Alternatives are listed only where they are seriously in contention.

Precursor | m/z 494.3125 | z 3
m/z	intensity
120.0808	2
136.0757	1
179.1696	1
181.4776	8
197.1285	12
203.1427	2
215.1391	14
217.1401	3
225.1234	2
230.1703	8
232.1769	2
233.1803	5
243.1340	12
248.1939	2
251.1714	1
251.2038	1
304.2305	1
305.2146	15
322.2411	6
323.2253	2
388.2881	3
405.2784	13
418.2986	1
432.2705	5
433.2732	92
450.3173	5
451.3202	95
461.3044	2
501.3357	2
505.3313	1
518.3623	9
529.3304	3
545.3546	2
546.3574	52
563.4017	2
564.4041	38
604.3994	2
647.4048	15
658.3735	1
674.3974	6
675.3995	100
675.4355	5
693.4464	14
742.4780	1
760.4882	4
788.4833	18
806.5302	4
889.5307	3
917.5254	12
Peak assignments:
  451.3202 y1
  564.4041 y2
  693.4464 y3
  806.5302 y4
  433.2732 b1
  546.3574 b2
  675.3995 b3
  788.4833 b4
  917.5254 b5
  675.4355 y3-H2O
  529.3304 b2-NH3
  658.3735 b3-NH3
  405.2784 a1
  518.3623 a2
  647.4048 a3
  760.4882 a4
  889.5307 a5
  215.1391 LE-CO internal
  225.1234 LE-H2O internal
  243.1340 LE internal
  305.2146 whole tag
Peptide candidates:
1. [+304.2071]-QLELEIK[+304.2071]	0.50
2. [+304.2071]-QLELELK[+304.2071]	0.50
Leucine and isoleucine cannot be told apart here.
Measured neutral mass: 1479.916 Da

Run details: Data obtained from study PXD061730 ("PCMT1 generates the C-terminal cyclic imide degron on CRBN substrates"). Organisms in this study: Homo sapiens and Mus musculus. Experimental condition: run type: fraction series; material: hippocampus; tmt channels: wild type and Crbn knockout mice (4 each); fraction: 7. Protease for the digest: trypsin. Instrument and fragmentation method: Orbitrap Eclipse, HCD.